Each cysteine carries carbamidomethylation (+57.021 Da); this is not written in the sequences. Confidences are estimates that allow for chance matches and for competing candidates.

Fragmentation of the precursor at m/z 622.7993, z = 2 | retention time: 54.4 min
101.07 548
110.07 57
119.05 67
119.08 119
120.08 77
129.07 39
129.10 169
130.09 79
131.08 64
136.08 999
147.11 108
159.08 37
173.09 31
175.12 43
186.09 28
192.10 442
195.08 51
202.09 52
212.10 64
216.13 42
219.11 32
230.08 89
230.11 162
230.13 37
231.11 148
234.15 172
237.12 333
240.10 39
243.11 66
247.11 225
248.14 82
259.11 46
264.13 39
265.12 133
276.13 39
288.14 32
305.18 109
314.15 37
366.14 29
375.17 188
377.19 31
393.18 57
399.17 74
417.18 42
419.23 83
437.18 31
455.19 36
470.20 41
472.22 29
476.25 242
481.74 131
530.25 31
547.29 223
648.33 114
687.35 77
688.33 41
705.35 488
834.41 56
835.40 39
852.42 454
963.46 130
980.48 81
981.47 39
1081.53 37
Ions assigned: 147.11 y1 +K | 234.15 y2 +S | 305.18 y3 +A | 419.23 y4 +N | 476.25 y5 +G | 547.29 y6 +A | 648.33 y7 +T | 705.35 y8 +G | 852.42 y9 +F | 980.48 y10 +Q | 1081.53 y11 +T | 265.12 b2 +YT | 393.18 b3 +Q | 129.10 y1-H2O | 130.09 y1-NH3 | 216.13 y2-H2O | 530.25 y6-NH3 | 687.35 y8-H2O | 688.33 y8-NH3 | 834.41 y9-H2O | 835.40 y9-NH3 | 963.46 y10-NH3 | 481.74 y10-H2O^2+ | 247.11 b2-H2O | 375.17 b3-H2O | 237.12 a2 | 129.07 int AG | 131.08 int GT-CO | 159.08 int GT | 173.09 int TA | 186.09 int NA | 212.10 int TQ-H2O | 230.11 int TQ | 243.11 int AGN | 248.14 int QF-CO | 276.13 int QF | 314.15 int AGNA | 377.19 int TQF | 101.07 imm Q | 120.08 imm F | 136.08 imm Y
First choice: YTQFGTAGNASK
Match confidence: 99%
Modified residues: none
Monoisotopic mass: 1243.5833 Da
Precursor mass error: +0.6 ppm
Matched intensity: 79%
Bond coverage: 11 of 11

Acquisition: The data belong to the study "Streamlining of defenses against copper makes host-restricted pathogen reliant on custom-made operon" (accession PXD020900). The sample under study is from Bordetella bronchiseptica. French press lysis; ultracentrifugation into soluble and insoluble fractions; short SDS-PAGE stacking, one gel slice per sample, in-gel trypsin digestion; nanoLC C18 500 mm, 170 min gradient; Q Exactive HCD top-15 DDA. Peptides were generated by digestion with trypsin. Run on Q Exactive.